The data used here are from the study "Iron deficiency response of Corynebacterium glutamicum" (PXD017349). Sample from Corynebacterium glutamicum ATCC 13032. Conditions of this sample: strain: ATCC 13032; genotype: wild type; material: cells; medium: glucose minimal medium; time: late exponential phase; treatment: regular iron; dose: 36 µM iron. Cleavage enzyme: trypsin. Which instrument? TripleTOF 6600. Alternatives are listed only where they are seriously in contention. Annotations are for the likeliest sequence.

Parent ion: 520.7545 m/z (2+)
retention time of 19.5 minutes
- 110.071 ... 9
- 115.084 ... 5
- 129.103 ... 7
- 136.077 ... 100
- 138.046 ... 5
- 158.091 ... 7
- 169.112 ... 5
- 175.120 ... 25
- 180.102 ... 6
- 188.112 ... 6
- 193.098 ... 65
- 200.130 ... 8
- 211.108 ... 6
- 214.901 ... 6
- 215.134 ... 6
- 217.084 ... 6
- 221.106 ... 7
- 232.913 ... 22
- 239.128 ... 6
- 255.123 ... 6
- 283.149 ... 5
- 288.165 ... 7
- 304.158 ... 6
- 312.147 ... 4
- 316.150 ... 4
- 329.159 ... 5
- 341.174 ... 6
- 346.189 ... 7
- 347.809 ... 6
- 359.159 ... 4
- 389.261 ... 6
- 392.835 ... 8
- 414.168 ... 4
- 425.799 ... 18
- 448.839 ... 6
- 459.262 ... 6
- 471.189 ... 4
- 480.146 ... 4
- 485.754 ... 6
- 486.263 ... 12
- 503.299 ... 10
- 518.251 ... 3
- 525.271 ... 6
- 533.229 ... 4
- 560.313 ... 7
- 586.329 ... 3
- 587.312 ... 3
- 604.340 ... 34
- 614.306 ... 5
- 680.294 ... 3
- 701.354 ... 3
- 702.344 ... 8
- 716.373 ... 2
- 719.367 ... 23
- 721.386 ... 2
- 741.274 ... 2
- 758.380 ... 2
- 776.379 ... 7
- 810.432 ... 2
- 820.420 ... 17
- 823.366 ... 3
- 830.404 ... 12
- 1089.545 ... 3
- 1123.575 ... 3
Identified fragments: 175.12 (y1), 503.30 (y4), 604.34 (y5), 719.37 (y6), 820.42 (y7), 158.09 (y1-NH3), 486.26 (y4-NH3), 586.33 (y5-H2O), 587.31 (y5-NH3), 701.35 (y6-H2O), 702.34 (y6-NH3), 193.10 (a2), 217.08 (int(TD)), 136.08 (immonium Y)
Interpretation: GYTDTNTLR
P(correct): 99%
Runners-up: none
Molecular formula: C43H69N13O17
Calculated monoisotopic mass: 1039.4934 Da
Precursor error: +1.0 ppm
Matched intensity: 53%
Backbone bonds with an ion: 5 of 8
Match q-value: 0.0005
Source protein: Secreted protein (Cgl2105, Q8NNT2)
Residues: 120-128
Taxon: Corynebacterium glutamicum
Stretches of unproven order: G1-Y2, N6-L8